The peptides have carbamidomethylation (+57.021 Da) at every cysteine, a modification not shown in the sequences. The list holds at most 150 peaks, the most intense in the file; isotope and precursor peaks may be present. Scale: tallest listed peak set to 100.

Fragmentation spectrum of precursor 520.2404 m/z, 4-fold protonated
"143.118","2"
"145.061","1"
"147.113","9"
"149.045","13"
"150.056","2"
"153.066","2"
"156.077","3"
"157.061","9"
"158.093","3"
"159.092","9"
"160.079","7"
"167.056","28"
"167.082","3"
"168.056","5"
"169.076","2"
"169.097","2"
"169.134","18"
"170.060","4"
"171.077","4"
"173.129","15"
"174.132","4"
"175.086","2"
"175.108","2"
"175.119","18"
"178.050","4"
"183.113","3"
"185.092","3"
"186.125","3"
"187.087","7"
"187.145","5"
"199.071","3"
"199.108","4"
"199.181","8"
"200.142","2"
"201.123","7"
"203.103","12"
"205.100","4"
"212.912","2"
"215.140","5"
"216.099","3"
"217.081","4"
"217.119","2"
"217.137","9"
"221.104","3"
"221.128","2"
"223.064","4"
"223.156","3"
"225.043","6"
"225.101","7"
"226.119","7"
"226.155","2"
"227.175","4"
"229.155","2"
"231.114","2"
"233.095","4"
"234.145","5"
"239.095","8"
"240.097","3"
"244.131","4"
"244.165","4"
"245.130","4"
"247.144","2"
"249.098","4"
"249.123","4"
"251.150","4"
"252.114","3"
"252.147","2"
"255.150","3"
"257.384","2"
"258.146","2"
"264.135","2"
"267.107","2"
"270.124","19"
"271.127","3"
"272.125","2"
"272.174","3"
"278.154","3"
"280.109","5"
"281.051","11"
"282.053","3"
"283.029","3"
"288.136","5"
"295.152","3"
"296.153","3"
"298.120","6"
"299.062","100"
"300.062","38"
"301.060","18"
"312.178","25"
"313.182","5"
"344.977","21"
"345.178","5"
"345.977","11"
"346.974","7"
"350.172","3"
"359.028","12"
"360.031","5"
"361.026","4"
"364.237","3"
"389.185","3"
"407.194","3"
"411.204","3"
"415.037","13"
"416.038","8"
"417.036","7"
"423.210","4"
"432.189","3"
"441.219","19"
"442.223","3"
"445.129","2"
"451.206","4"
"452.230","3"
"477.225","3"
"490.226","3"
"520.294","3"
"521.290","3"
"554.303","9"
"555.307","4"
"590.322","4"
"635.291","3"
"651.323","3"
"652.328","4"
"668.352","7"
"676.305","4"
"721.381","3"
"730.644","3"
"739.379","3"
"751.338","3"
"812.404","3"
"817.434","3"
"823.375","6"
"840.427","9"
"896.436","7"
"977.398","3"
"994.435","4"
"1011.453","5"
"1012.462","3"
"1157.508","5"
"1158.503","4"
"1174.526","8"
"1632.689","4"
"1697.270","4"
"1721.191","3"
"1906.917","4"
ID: EWLMTDKYDNNNLEHR
Confidence: 99%
Elemental formula: C89H132N26O30S
Error: +0.1 ppm
Backbone bonds with an ion: 8 of 15
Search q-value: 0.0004
Organism: Madurella mycetomatis
Neutral mass: 2076.932 Da
Peptide ends: one end was not made by the enzyme
Fragment matches:
y(1): 175.119
y(2): 312.178
y(3): 441.219
y(4): 554.303
y(5): 668.352
y(7): 896.436
y(8): 1011.453
y(9): 1174.526
b(15)³⁺: 635.291
y(1)-NH3: 158.093
y(2)-NH3: 295.152
y(3)-H2O: 423.210
y(5)-NH3: 651.323
y(8)-NH3: 994.435
y(9)-NH3: 1157.508
y(12)-NH3²⁺: 751.338
y(13)-NH3: 1632.689
b(2)-H2O: 298.120
b(3)-H2O: 411.204
a(2): 288.136
internal TDK: 345.178
internal DKY: 407.194
immonium W: 159.092
y(2)+i: 313.182
y(3)+i: 442.223
y(4)+i: 555.307
y(8)+i: 1012.462
y(9)-NH3+i: 1158.503

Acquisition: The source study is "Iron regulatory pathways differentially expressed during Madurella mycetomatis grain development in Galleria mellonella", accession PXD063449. The sample is from Madurella mycetomatis. Recorded for this sample: strain: MM55; material: mycelia; treatment: iron limitation; time: 7 days; medium: iron-deplete yeast nitrogen base with glucose and glutamine, pH 6.5; extract: SDS lysate, FASP tryptic digest. Digestion was done with trypsin. Mass spectrometer: Q Exactive. Fragmentation method: HCD.